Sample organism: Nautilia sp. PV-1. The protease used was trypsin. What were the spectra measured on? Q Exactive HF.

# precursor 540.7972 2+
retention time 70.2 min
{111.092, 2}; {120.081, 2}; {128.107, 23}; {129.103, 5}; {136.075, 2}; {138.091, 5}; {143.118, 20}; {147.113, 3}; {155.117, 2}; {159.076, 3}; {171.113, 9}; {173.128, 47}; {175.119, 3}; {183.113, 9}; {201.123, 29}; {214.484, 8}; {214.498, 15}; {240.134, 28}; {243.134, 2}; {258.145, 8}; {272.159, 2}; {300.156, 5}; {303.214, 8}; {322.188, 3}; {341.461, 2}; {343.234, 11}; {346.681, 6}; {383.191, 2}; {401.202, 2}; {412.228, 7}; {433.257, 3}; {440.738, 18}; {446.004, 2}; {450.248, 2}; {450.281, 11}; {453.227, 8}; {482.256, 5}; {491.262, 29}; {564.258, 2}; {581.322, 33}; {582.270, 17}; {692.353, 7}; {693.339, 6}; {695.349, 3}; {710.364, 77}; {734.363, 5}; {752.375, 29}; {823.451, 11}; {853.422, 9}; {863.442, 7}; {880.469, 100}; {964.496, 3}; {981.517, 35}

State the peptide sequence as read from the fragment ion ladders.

For the precursor at m/z 540.7972 in charge state 2+, the neutral mass is 1079.580 Da.

y series from the C-terminal end, starting value H2O + H+ (19.018):
y1 147.113: +128.095 = K
y2 303.214: +156.101 = R
y3 450.281: +147.067 = F
y4 581.322: +131.041 = M
y5 710.364: +129.042 = E
y6 823.451: +113.087 = L/I
y7 880.469: +57.018 = G
y8 981.517: +101.048 = T
The gap from the last y ion to the whole peptide (MH+) is 99.07, which corresponds to V

We read the b series from the N-terminus, starting from a proton (1.007):
b2 201.123: +200.116 = possibly L/I + S, or T + V
b3 258.145: +57.022 = G

The assignment is VTGIEMFRK, and calculation gives its mass as 1079.580 Da. The steps do not tell L from I, so the letters chosen there are not shown by the ladders.

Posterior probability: 99%
Marked peaks: 880.469: y7, 710.364: y5, 173.128: a2, 981.517: y8, 581.322: y4, 491.262: y8^2, 201.123: b2, 240.134: b3-18, 143.118: int. GI-28, 440.738: y7^2, 450.281: y3, 823.451: y6, 183.113: b2-18, 171.113: int. GI, 258.145: b3, 303.214: y2, 863.442: y7-17, 412.228: y6^2, 692.353: y5-18, 693.339: y5-17, 346.681: y5-18^2, 482.256: b5-18, 300.156: int. GIE, 129.103: y1-18, 964.496: y8-17, 147.113: y1, 159.076: int. TG, 433.257: y3-17, 272.159: int. TGI, 120.081: immonium F, 564.258: int. EMFR, 243.134: int. IE, 401.202: int. TGIE